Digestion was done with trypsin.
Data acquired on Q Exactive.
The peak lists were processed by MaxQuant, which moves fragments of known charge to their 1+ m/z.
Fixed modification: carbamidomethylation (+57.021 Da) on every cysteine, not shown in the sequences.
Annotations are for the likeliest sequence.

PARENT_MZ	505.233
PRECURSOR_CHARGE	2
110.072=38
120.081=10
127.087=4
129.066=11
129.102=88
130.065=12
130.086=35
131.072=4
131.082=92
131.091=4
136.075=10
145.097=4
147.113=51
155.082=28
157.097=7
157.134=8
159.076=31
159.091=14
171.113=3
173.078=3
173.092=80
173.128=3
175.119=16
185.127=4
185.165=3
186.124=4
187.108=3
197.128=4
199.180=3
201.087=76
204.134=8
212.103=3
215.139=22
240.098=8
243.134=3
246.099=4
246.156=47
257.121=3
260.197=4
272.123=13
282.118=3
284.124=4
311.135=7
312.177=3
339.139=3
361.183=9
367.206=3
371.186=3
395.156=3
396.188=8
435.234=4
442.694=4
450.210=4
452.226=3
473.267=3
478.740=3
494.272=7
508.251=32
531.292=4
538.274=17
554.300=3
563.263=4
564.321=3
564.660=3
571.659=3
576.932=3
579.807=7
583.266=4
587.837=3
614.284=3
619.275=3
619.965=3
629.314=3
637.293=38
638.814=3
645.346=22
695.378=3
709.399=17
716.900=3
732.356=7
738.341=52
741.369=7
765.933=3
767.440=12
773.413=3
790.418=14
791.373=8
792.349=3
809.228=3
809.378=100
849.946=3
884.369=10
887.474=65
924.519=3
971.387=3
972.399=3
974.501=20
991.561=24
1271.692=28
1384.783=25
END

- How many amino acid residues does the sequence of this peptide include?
  Peptide length = 9 residues.

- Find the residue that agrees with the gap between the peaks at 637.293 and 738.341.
  The gap is 101.048, which matches threonine (T), residue mass 101.048.

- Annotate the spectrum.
  imm(F) 120.081
a2 173.092
y1 175.119
b2 201.087
y2 246.156
b3 272.123
y3 361.183
y7-H2O++ 396.188
y4 508.251
y5 637.293
y6 738.341
y7-H2O 791.373
y7-NH3 792.349
y7 809.378

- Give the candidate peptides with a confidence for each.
  AEATEFDAR - 99%

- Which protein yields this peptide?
  Endophilin-B1 (NEMVEDRAFT_v1g169360, A7SDK8), residues 33 to 41.

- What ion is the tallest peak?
  m/z 809.378 is assigned as y7, that is, the last 7 residues (ATEFDAR), charge 1+.

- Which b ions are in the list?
  b2 and b3.

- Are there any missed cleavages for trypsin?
  None.